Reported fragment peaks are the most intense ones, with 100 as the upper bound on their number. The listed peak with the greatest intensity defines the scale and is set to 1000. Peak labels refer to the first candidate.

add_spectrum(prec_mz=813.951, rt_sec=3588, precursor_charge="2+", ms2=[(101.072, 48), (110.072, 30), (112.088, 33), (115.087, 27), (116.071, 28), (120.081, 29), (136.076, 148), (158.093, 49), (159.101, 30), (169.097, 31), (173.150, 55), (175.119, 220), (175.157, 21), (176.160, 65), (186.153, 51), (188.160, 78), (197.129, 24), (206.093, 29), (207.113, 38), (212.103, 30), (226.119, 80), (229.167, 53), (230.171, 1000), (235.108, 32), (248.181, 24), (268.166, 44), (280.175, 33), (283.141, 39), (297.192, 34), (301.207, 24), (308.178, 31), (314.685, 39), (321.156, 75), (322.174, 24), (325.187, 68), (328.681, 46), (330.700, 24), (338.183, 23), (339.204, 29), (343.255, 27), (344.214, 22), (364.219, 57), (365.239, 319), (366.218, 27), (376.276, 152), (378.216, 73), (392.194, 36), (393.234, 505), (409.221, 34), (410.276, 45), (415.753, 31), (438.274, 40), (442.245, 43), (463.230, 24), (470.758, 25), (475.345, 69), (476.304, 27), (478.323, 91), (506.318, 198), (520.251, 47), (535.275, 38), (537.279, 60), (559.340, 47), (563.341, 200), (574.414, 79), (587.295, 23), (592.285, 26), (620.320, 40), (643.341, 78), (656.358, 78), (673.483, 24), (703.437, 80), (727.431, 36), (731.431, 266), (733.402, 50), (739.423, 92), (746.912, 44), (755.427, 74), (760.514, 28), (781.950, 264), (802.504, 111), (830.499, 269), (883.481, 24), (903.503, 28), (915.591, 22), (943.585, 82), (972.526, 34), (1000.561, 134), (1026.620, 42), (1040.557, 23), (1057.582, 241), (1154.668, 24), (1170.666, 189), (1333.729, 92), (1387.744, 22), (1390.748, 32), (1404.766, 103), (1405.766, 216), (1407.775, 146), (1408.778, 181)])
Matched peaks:
- 175.119: y1
- 338.183: y2
- 409.221: y3
- 537.279: y4
- 393.234: b1
- 506.318: b2
- 563.341: b3
- 731.431: b5
- 830.499: b6
- 943.585: b7
- 158.093: y1-NH3
- 321.156: y2-NH3
- 392.194: y3-NH3
- 520.251: y4-NH3
- 620.320: y5-CH4SO
- 733.402: y6-CH4SO
- 903.503: y8-CH4SO
- 1000.561: y9-CH4SO
- 1057.582: y10-CH4SO
- 1170.666: y11-CH4SO
- 1026.620: b8-CH4SO
- 365.239: a1
- 478.323: a2
- 703.437: a5
- 802.504: a6
- 915.591: a7
- 781.950: prec-CH4SO++
- 226.119: internal-GPA
- 268.166: internal-LGP
- 325.187: internal-GPAV
- 339.204: internal-LGPA
- 101.072: imm. Q
- 112.088: imm. R-NH3
- 136.076: imm. Y
- 230.171: cleaved tag
Interpretation: [TMT6plex]-YLGPAVLM[Oxidation]QAYR [firm, 99%]
Modifications: a TMT 6/10/11-plex tag on the N-terminus and oxidation on M8
Elemental formula: C72[13C]4H120N17[15N]O19S
Cleavages seen: 10 of 11
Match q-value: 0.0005
Species: Mus musculus
Neutral mass: 1625.887 Da

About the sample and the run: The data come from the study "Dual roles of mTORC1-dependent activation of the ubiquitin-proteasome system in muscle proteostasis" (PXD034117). The biological material was derived from Mus musculus. Experimental condition: material: skeletal muscle. Digestion protease: trypsin. MS used: Q Exactive HF.